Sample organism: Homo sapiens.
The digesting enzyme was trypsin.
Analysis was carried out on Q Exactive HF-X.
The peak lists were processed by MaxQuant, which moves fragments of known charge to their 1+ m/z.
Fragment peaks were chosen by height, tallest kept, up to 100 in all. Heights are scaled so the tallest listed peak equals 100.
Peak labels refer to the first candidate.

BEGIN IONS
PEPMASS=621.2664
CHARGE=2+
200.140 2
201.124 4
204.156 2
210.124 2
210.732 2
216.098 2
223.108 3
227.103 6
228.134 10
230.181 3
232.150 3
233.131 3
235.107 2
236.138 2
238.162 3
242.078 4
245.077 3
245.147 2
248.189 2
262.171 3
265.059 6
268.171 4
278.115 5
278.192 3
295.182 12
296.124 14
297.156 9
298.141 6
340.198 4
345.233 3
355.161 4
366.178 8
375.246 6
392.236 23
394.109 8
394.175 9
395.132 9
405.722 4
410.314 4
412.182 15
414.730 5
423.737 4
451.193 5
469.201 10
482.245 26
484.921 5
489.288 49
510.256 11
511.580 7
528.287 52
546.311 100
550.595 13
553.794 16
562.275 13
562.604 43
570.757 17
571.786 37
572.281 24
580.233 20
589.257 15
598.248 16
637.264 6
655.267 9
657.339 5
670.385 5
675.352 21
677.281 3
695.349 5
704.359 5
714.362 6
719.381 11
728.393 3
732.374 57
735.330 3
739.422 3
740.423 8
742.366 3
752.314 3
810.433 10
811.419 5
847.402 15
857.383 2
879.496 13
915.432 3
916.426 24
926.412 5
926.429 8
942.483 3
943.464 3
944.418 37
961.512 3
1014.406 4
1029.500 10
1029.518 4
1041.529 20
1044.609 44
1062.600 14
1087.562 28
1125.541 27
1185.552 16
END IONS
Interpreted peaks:
238.162 y2 +GR(+6.02)
295.182 y3 +G
392.236 y4 +P
489.288 y5 +P
546.311 y6 +G
675.352 y7 +E
732.374 y8 +G
847.402 y9 +D
1014.406 y10 +S(+79.97)
228.134 b3 +GGL
395.132 b4 +S(+79.97)
657.339 y7-H2O
714.362 y8-H2O
916.426 y10-H3PO4
1029.500 y11-H3PO4
210.124 b3-H2O
297.156 b4-H3PO4
412.182 b5-H3PO4
469.201 b6-H3PO4
598.248 b7-H3PO4
655.267 b8-H3PO4
200.140 a3
572.281 prec-H3PO4++
Putative IDs:
* GGLS(+79.97)DGEGPPGGR(+6.02)	99%
Mass error: +0.1 ppm | Bond coverage: 9 of 12 | Taxon: Homo sapiens | Neutral mass: 1240.518 Da | Order taken from the database: G1-L3, G12-R13